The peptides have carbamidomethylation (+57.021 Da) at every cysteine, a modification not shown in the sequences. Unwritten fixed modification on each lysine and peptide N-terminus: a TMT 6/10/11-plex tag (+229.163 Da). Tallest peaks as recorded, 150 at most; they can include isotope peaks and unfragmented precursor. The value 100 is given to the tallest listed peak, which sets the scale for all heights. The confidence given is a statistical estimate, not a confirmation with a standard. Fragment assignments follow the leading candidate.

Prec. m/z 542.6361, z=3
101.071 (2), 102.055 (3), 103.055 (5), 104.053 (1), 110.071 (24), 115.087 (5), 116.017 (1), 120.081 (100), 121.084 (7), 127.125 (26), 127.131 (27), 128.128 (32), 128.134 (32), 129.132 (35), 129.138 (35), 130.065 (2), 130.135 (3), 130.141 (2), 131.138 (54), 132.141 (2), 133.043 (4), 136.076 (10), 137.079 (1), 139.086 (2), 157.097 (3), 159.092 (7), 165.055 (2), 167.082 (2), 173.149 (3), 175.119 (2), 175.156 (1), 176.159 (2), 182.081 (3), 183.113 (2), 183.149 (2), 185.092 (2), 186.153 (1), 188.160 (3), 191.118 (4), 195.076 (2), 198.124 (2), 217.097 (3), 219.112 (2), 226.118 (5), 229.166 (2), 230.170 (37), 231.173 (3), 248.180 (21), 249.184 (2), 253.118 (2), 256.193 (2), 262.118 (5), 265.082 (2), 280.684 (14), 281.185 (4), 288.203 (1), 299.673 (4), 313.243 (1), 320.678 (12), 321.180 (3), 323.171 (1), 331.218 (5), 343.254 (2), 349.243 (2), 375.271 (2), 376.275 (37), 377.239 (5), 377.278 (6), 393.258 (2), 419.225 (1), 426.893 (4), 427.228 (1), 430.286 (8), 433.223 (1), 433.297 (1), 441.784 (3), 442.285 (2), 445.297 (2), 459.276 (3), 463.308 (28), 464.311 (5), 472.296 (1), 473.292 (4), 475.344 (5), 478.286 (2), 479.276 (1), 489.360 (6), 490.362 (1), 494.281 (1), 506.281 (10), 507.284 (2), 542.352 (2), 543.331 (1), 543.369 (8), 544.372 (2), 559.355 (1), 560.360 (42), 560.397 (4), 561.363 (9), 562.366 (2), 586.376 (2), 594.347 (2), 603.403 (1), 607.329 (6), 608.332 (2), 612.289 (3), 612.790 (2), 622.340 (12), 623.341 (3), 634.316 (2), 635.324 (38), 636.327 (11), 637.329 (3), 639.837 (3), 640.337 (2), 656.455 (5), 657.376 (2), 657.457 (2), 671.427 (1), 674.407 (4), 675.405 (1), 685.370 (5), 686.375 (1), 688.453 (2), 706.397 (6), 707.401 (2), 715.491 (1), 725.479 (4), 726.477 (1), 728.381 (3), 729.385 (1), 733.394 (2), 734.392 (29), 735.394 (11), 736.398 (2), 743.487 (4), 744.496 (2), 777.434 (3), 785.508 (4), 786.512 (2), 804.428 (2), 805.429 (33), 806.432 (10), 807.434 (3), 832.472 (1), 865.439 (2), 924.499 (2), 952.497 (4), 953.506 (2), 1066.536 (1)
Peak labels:
  102.055 imm. E
  120.081 imm. F
  121.084 imm. F 13C
  127.125 reporter
  127.131 reporter
  128.128 reporter
  128.134 reporter
  129.132 reporter
  129.138 reporter
  130.135 reporter
  130.141 reporter
  131.138 reporter
  132.141 reporter 13C
  157.097 int PS-CO
  167.082 int PS-H2O
  185.092 int PS
  191.118 int AF-CO
  219.112 int AF
  230.170 intact tag
  231.173 intact tag 13C
  262.118 int FN
  280.684 y3(2+)
  281.185 y3(2+) 13C
  349.243 a1
  376.275 y1
  377.239 b1
  377.278 y1 13C
  445.297 y2-H2O
  463.308 y2
  464.311 y2 13C
  478.286 a2
  506.281 b2
  507.284 b2 13C
  542.352 y3-H2O
  560.360 y3
  561.363 y3 13C
  562.366 y3 13C2
  607.329 a3
  608.332 a3 13C
  635.324 b3
  636.327 b3 13C
  637.329 b3 13C2
  657.376 y4-NH3
  674.407 y4
  675.405 y4 13C
  706.397 a4
  707.401 a4 13C
  734.392 b4
  735.394 b4 13C
  736.398 b4 13C2
  777.434 a5
  805.429 b5
  806.432 b5 13C
  807.434 b5 13C2
  924.499 a6
  952.497 b6
  953.506 b6 13C
  1066.536 b7
Potential peptides:
  FEEVAFNPSK, firm
Elemental formula: C70[13C]8H118N14[15N]2O21
Calculated monoisotopic mass: 1624.8867 Da
Precursor error: -0.1 ppm
Intensity explained: 72%
Bond coverage: 9 of 9
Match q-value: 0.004
Organism: Oreochromis niloticus
Specificity: one end was not made by the enzyme

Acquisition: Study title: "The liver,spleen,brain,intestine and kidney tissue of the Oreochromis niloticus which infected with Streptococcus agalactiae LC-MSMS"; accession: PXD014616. Species sampled: Oreochromis niloticus niloticus. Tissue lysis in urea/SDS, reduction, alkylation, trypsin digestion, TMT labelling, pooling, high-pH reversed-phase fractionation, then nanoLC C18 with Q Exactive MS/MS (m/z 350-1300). Sample details: fraction: 10. Digestion was done with trypsin. Peptides were fragmented with HCD and the spectra were recorded on Q Exactive.